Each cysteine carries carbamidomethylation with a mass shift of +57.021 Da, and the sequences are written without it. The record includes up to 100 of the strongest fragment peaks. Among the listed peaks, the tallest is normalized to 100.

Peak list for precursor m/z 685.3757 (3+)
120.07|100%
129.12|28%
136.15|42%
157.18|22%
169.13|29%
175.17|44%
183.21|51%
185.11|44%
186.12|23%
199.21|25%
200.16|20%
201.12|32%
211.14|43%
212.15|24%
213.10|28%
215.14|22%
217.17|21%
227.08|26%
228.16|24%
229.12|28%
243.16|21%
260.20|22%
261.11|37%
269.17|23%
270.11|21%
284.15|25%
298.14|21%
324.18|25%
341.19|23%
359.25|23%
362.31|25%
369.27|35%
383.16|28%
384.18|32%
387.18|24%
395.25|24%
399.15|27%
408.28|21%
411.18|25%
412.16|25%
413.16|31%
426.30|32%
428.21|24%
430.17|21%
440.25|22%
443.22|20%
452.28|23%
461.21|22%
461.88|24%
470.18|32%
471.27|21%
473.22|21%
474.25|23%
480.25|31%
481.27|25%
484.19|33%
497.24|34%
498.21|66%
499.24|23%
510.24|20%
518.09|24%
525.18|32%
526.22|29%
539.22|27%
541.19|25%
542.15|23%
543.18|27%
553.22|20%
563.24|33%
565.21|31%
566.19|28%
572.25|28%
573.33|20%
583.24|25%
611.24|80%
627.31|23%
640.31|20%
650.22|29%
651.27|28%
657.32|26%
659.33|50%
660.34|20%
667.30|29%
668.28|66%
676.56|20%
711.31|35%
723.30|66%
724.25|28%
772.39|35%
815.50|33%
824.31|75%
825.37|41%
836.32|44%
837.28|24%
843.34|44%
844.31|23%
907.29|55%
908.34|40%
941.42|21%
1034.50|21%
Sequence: DPNTLIGLPLIALCQM[Oxidation]LR [high]
PTMs: oxidation on M16; Calculated monoisotopic mass: 2053.1064 Da; Cleavages seen: 12 of 17
What each peak is: y_1 175.17, y_4 563.24, y_5 723.30, y_5(2+) 362.31, y_6 836.32, y_7 907.29, b_2 213.10, b_4 428.21, b_5 541.19, b_7 711.31, b_8 824.31, b_9(2+) 461.21, b_10 1034.50, a_2 185.11, y_5 13C 724.25, b_8 13C 825.37, y_6 13C 837.28, y_7 13C 908.34

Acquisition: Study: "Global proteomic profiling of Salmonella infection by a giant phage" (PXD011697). Sample species: Salmonella phage SPN3US. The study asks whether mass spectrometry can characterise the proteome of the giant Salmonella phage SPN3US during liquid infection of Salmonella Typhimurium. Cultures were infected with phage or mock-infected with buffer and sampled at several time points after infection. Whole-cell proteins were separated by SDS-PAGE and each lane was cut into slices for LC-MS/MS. Proteolysis was carried out with trypsin. The mass spectrometer was Orbitrap Fusion Lumos. Fragment masses are of low resolution, good to about 0.5 m/z.